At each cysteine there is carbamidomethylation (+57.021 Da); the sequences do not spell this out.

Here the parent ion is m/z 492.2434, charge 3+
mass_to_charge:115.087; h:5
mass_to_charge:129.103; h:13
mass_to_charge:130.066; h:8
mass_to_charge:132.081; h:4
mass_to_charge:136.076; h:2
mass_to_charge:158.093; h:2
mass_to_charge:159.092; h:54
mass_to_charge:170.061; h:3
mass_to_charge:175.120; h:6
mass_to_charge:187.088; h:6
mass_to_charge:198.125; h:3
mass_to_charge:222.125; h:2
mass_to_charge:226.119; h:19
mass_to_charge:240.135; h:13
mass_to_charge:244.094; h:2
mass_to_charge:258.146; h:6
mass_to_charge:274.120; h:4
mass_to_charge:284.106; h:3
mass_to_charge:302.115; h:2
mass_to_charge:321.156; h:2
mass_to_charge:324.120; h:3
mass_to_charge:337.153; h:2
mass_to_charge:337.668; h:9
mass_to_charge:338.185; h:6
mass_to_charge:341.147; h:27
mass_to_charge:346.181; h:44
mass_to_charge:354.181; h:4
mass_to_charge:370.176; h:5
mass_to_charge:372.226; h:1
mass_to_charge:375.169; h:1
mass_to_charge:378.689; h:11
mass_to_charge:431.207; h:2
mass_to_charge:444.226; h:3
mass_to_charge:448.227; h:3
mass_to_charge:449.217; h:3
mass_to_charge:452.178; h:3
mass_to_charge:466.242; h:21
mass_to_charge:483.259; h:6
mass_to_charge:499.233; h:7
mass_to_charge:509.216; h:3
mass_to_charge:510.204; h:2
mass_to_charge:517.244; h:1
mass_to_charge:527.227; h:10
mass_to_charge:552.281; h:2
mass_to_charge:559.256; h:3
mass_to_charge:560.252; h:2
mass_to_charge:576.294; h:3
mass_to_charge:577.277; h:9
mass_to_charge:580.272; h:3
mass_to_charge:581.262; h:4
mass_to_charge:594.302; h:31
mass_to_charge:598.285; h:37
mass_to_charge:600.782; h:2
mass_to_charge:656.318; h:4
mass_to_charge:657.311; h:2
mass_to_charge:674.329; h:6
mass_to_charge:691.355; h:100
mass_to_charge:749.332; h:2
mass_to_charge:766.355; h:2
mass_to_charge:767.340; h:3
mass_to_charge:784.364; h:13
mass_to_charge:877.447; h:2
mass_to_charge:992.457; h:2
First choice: KEPQDWPQQYR
How sure: very strong, 99%
PTMs: none
Chemical formula: C66H95N19O20
Monoisotopic mass: 1473.7001 Da
Error: +5.6 ppm
Protein match: Melanoma-associated antigen E1 (MAGEE1, Q9HCI5)
Location: 924-934
Protein's organism: Homo sapiens
Measured neutral mass: 1473.708 Da
Order not fixed by the main ion series: K1-E2, P3-Q4
What each peak is: 136.076: imm(Y), 158.093: y1-17, 159.092: imm(W), 175.120: y1, 198.125: int(PQ-28), 226.119: int(PQ), 240.135: b2-18, 244.094: int(QD), 258.146: b2, 274.120: int(DW-28), 302.115: int(DW), 321.156: y2-17, 337.668: y5-17^2, 338.185: y2, 341.147: int(PQD), 346.181: y5^2, 354.181: int(PQQ), 449.217: y3-17, 466.242: y3, 483.259: b4, 517.244: int(PQQY), 527.227: int(PQDW), 576.294: y4-18, 577.277: y4-17, 580.272: b5-18, 581.262: b5-17, 594.302: y4, 598.285: b5, 600.782: y9-17^2, 674.329: y5-17, 691.355: y5, 766.355: b6-18, 767.340: b6-17, 784.364: b6, 992.457: y7

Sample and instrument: The sample was taken from Homo sapiens. The digestion used trypsin. The method of fragmentation was HCD.